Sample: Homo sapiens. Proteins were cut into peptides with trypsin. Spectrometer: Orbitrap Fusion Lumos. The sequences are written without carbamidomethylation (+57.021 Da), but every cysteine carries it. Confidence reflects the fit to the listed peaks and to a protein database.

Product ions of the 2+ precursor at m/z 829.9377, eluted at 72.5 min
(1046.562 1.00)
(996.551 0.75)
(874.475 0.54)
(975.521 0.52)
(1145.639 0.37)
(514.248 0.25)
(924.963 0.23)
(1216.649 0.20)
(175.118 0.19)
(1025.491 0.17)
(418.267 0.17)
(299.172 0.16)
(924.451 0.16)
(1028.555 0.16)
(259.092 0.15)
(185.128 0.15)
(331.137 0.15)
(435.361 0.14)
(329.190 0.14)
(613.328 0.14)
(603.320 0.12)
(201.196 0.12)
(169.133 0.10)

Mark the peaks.
ion	m/z
y1	175.12
b2	185.13
int(EE)	259.09
b5	514.25
y5	603.32
b6	613.33
y8	874.48
y9	975.52
y10-H2O	1028.56
y10	1046.56
y11	1145.64
y12	1216.65

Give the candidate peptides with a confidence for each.
ALEEAVATGTLNLSNR, 99%

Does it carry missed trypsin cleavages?
None.

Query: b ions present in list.
b2, b5 and b6.